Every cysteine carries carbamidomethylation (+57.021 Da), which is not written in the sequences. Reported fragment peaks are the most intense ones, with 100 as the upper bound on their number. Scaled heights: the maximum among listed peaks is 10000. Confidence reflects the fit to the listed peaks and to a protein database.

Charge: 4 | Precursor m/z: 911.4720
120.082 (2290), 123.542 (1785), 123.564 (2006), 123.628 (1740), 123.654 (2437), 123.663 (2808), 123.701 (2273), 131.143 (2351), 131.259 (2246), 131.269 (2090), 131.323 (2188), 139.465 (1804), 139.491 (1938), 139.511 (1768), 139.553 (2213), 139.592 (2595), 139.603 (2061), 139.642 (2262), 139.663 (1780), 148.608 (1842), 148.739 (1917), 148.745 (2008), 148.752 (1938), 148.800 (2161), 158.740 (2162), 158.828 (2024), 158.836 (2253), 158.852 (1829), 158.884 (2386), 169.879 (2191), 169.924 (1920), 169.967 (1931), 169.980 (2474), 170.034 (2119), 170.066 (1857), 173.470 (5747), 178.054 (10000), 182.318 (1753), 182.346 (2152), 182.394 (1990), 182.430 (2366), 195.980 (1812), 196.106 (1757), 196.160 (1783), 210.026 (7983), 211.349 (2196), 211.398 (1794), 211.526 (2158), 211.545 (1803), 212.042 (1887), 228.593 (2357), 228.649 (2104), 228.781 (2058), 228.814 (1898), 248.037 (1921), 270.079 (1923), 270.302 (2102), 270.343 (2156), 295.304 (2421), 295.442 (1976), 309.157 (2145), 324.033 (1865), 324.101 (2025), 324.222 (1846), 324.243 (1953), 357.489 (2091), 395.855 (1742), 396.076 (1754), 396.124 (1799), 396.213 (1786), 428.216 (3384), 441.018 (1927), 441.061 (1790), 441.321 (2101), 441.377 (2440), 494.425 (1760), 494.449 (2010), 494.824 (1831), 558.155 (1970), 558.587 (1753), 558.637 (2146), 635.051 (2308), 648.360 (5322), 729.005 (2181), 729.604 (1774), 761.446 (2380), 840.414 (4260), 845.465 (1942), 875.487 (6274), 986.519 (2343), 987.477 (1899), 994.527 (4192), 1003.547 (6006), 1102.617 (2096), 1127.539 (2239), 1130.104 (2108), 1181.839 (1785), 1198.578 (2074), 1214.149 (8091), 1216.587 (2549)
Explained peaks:
648.360	y6
761.446	y7
875.487	y8
1003.547	y9
1102.617	y10
994.527	y18++
1130.104	y21++
1214.149	y23++
428.216	b4
840.414	b8
987.477	b9
1216.587	b12
986.519	y9-NH3
1127.539	b11-H2O
1198.578	b12-H2O
120.082	imm F
Sequence: IGEQPSDLFASAPAGTLPEKELGMTVQNITSEIAK - 90%
Modified residues: none
Molecular formula: C159H260N40O55S
Error: +2.5 ppm
Cleavages seen: 11 of 34
Source protein: Probable periplasmic serine endoprotease DegP-like (degP, Q1Q2D9)
Residues: 399-433
Order not fixed by the main ion series: I1-Q4, P5-L8, A10-A12, P13-A14, G15-L17, P18-T25, T30-K35

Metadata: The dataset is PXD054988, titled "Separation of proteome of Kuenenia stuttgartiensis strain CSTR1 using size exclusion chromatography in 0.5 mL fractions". Sampled organism(s): Candidatus Kuenenia stuttgartensis. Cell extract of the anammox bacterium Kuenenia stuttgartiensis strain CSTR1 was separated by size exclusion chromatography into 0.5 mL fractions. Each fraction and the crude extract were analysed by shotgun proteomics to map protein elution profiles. The proteins had been digested by trypsin. MS/MS on Orbitrap Fusion, fragmentation by HCD.